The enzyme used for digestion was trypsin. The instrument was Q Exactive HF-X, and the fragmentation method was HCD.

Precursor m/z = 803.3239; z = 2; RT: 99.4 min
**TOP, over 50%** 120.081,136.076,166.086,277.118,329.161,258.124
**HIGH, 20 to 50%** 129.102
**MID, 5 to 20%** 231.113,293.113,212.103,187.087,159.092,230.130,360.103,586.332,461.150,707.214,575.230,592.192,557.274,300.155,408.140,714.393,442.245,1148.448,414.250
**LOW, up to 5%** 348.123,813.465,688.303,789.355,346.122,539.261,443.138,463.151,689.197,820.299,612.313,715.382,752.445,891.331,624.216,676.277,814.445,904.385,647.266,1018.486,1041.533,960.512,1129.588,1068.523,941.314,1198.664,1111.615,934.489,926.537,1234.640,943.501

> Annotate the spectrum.
166.086 y1 +F
258.124 b2 +AW
329.161 b3 +A
442.245 b4 +I
557.274 b5 +D
789.355 b7 +MT
904.385 b8 +D
1148.448 b10 +ED
277.118 y2-H2O
539.261 b5-H2O
230.130 a2
414.250 a4
293.113 YE internal
300.155 AID internal
346.122 TDE internal
348.123 DMT internal
360.103 DED internal
408.140 EDY internal
461.150 TDED internal
463.151 DMTD internal
120.081 immonium F
136.076 immonium Y
159.092 immonium W

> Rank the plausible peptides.
* AWAIDMTDEDYEF - 0.99

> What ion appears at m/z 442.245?
m/z 442.245 = b4; the first 4 residues (AWAI), charge 1+.

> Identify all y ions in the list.
y1.

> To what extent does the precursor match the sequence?
The m/z should be 803.3243 in theory, so the error is -0.5 ppm.

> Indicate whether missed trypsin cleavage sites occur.
The peptide contains none.